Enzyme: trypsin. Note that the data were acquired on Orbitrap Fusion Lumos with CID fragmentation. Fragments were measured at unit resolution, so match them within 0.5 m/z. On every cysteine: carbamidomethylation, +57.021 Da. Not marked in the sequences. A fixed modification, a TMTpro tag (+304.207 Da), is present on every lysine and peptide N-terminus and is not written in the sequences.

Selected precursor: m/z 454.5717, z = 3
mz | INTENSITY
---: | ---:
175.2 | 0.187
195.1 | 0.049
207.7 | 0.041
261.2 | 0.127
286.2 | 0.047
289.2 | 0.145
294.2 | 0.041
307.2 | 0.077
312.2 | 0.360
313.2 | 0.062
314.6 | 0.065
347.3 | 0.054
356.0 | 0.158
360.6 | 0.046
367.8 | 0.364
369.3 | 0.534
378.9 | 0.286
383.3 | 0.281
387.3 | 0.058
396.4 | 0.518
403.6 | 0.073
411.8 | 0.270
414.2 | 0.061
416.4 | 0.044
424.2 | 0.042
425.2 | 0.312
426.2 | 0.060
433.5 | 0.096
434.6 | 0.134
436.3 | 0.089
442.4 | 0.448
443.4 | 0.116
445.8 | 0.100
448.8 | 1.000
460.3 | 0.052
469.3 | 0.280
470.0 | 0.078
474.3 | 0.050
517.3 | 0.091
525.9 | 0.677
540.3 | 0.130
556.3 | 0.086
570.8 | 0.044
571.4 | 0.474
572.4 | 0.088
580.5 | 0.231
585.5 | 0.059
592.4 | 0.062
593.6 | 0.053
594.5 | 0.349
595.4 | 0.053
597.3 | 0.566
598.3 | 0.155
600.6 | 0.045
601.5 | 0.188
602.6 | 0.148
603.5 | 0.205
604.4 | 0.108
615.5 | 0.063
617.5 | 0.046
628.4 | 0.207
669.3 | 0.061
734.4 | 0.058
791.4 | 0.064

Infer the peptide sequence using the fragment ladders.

The 3+ precursor at m/z 454.5717 corresponds to a neutral mass of 1360.693 Da.

y ladder, read from the C-terminal end, beginning with water plus a proton (19.018):
y1 175.2: +156.2 = R
y2 312.2: +137.0 = H
y3 425.2: +113.0 = L/I
y4 540.3: +115.1 = D
y5 597.3: +57.0 = G
y6 734.4: +137.1 = H
y7 791.4: +57.0 = G
MH+ exceeds the last y ion by 570.3, corresponding to perhaps E + H, after taking off the terminal +304.21 (order unknown)

The b-ion series, read from the N-terminus, with a start of 1.007 (one proton):
b1 442.4: +441.4 = H with the terminal +304.21
b2 571.4: +129.0 = E
b3 628.4: +57.0 = G

Result: HEGHGDLHR, 1360.692 Da (calculated). Note that the steps do not separate L from I.

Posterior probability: 0.99
What each peak is: 175.2 is y1; 286.2 is b2²⁺; 294.2 is y2-H2O; 312.2 is y2; 367.8 is y6²⁺; 383.3 is b4²⁺; 396.4 is y7²⁺; 411.8 is b5²⁺; 425.2 is y3; 426.2 is y3 iso1; 442.4 is b1; 443.4 is b1 iso1; 448.8 is p-H2O³⁺; 469.3 is b6²⁺; 525.9 is b7²⁺; 540.3 is y4; 571.4 is b2; 572.4 is b2 iso1; 594.5 is b8²⁺; 597.3 is y5; 598.3 is y5 iso1; 628.4 is b3; 734.4 is y6; 791.4 is y7